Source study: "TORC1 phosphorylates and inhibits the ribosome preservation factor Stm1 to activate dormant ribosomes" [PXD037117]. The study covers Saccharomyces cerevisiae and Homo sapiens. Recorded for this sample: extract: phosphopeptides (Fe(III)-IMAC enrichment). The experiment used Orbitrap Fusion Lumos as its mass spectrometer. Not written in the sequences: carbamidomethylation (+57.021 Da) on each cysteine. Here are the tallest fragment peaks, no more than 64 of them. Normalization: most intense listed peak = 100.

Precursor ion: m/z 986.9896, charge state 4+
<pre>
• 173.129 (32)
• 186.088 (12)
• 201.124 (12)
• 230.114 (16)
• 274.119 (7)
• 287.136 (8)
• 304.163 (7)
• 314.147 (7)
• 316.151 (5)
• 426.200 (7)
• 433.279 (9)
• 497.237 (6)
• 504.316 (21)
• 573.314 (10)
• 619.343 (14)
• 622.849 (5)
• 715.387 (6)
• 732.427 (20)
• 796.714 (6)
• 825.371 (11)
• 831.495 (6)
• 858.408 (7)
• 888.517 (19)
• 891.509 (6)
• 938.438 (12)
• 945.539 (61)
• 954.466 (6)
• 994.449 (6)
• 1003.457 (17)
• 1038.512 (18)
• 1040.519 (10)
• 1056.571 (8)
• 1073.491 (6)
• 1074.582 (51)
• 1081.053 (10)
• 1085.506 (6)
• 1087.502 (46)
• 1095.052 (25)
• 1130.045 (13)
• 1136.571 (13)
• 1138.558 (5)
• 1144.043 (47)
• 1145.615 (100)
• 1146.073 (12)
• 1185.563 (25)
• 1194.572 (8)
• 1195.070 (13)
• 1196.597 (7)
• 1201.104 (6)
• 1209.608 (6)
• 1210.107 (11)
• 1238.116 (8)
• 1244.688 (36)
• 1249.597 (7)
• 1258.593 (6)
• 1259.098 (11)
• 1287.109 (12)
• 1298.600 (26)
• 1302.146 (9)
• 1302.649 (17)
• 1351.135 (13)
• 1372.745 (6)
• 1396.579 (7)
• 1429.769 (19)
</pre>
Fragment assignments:
mz,ion
433.28,y4
504.32,y5
619.34,y6
732.43,y7
831.50,y8
888.52,y9
945.54,y10
1074.58,y11
1145.62,y12
573.31,y12(2+)
1244.69,y13
622.85,y13(2+)
1372.75,y14
1429.77,y15
715.39,y15(2+)
201.12,b2
316.15,b3
1396.58,b14
825.37,b16(2+)
1003.46,b20(2+)
1087.50,b22(2+)
1144.04,b23(2+)
1194.57,b24(2+)
796.71,b24(3+)
1258.59,b25(2+)
1287.11,b26(2+)
858.41,b26(3+)
1351.14,b27(2+)
1056.57,y11-H2O
426.20,b5-H2O
497.24,b6-H2O
1298.60,b14-H3PO4
954.47,b20-H3PO4(2+)
994.45,b20-H2O(2+)
1038.51,b22-H3PO4(2+)
1095.05,b23-H3PO4(2+)
1185.56,b24-H2O(2+)
1209.61,b25-H3PO4(2+)
1249.60,b25-H2O(2+)
1238.12,b26-H3PO4(2+)
1302.15,b27-H3PO4(2+)
173.13,a2
186.09,internal-QG
230.11,internal-TQ
287.14,internal-TQG
314.15,internal-QGQ
1195.07,b24(2+) 13C
1210.11,b25-H3PO4(2+) 13C
1259.10,b25(2+) 13C
1302.65,b27-H3PO4(2+) 13C
Best match: SLDGAAAVDSADRS(ph)PRPTSAPAITQGQVAEGGVLDASAKK (80%); else SLDGAAAVDS(ph)ADRSPRPTSAPAITQGQVAEGGVLDASAKK (15%)
Too few site-determining ions to place the modification firmly.
Neutral mass: 3943.929 Da